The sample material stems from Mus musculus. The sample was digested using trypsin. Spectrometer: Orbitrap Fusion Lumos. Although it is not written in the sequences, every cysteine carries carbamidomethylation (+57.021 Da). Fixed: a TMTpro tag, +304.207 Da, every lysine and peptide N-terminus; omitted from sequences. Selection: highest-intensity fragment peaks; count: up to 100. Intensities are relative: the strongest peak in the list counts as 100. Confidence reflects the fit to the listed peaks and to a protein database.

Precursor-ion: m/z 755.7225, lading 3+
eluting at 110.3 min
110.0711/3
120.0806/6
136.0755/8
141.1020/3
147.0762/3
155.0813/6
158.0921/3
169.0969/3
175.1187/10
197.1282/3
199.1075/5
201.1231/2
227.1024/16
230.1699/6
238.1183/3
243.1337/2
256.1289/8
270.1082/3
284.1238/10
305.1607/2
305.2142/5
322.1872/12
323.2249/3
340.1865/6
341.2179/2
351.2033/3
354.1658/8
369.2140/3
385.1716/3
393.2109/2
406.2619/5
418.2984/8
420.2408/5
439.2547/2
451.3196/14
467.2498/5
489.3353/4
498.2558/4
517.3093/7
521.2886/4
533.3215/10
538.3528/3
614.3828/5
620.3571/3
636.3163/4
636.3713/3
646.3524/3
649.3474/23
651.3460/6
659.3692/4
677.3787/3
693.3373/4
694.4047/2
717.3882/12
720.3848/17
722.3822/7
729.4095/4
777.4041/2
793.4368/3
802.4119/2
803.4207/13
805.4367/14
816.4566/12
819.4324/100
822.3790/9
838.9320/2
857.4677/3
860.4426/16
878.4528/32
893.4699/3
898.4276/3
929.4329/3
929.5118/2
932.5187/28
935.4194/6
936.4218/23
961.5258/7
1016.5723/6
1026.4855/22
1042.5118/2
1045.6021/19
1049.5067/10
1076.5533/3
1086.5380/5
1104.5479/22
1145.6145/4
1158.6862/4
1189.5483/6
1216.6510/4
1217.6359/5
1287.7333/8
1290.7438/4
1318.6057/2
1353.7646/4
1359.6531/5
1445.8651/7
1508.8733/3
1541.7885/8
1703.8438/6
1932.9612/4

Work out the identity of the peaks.
175.1187 y(1) +R; 517.3093 y(5); 646.3524 y(6) +E; 717.3882 y(7) +A; 816.4566 y(8) +V; 1016.5723 y(10) +SL; 1145.6145 y(11) +E; 1216.6510 y(12) +A; 420.2408 b(1) +D; 521.2886 b(2) +T; 636.3163 b(3) +N[Deamidated]; 693.3373 b(4) +G; 822.3790 b(5) +E; 936.4218 b(6) +N; 1049.5067 b(7) +I; 158.0921 y(1)-17; 1318.6057 b(10)-18; 305.2142 whole tag

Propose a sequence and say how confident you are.
DTN[Deamidated]GENIAESLVAEGLATR
Probability correct: 0.99

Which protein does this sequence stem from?
Staphylococcal nuclease domain-containing protein 1 (Snd1, Q78PY7), residues 117 to 135.

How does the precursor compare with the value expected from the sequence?
m/z calculated: 755.7225. Resulting error: 0.0 ppm.

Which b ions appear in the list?
b1, b2, b3, b4, b5, b6 and b7.

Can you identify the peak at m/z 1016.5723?
mz=1016.5723; ion=y(10); description=the last 10 residues (SLVAEGLATR), charge 1+